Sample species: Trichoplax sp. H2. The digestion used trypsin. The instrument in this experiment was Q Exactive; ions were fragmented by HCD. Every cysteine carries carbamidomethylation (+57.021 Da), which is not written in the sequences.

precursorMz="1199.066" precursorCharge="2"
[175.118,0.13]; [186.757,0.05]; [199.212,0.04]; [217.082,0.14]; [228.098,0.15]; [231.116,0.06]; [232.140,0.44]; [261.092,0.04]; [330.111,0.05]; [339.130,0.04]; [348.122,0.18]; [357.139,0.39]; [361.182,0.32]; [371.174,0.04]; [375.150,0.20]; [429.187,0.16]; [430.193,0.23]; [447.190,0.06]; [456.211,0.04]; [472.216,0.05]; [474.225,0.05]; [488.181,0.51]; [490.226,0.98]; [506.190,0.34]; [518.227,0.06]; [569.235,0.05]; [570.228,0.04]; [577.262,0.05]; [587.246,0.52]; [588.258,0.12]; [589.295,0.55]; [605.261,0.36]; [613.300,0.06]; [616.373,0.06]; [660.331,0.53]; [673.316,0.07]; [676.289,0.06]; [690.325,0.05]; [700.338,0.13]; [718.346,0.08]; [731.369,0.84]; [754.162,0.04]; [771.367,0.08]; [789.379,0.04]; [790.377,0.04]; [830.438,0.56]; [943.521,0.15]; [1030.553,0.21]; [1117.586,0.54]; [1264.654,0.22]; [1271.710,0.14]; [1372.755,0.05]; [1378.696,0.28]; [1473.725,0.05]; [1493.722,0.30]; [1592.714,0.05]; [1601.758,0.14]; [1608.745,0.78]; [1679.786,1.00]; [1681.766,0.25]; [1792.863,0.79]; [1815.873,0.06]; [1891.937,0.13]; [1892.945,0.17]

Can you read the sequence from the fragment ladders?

At charge 2+, a precursor m/z of 1199.066 gives a neutral mass of 2396.117 Da.

y ladder as read from the C-terminus, with water plus a proton (19.018) as the base:
y1 175.118: +156.100 = R
y2 232.140: +57.022 = G
y3 361.182: +129.042 = E
y4 490.226: +129.044 = E
y5 589.295: +99.069 = V
y6 660.331: +71.036 = A
y7 731.369: +71.038 = A
y8 830.438: +99.069 = V
y9 943.521: +113.083 = L/I
y10 1030.553: +87.032 = S
y11 1117.586: +87.033 = S
y12 1264.654: +147.068 = F
y13 1378.696: +114.042 = N
y14 1493.722: +115.026 = D
y15 1608.745: +115.023 = D
y16 1679.786: +71.041 = A
y17 1792.863: +113.077 = L/I
y18 1891.937: +99.074 = V
From: last y ion; to: whole peptide (MH+); difference: 505.19 = unidentified residues

The b ladder begins at 1.007 (a proton) and is read from the N-terminus:
b ion 375.150: +374.143 = unidentified residues
b ion 506.190: +131.040 = M
b ion 605.261: +99.071 = V
b ion 718.346: +113.085 = L/I
b ion 789.379: +71.033 = A

Reading, N- to C-terminus: (374.143 Da)MVLADDNFSSLVAAVEEGR (unresolved stretches are given as masses). Each L may be isoleucine.

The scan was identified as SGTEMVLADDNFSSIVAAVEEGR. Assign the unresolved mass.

The gap of 374.143 is SGTE, calculated 374.144.
Total: 2396.117 Da calculated, 2396.117 Da from the precursor.

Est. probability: 99%
Ion assignments:
- y(1), 175.118
- b(3)-H2O, 228.098
- int. MV, 231.116
- y(2), 232.140
- int. EM, 261.092
- b(4)-H2O, 357.139
- y(3), 361.182
- b(4), 375.150
- y(4)-H2O, 472.216
- b(5)-H2O, 488.181
- y(4), 490.226
- b(5), 506.190
- a(6), 577.262
- b(6)-H2O, 587.246
- y(5), 589.295
- b(6), 605.261
- y(6), 660.331
- b(7)-H2O, 700.338
- b(7), 718.346
- y(7), 731.369
- b(8)-H2O, 771.367
- b(8), 789.379
- y(8), 830.438
- y(9), 943.521
- y(10), 1030.553
- y(11), 1117.586
- y(12), 1264.654
- y(13), 1378.696
- y(14), 1493.722
- y(15), 1608.745
- y(16), 1679.786
- y(17), 1792.863
- y(18), 1891.937
- y(18) 13C, 1892.945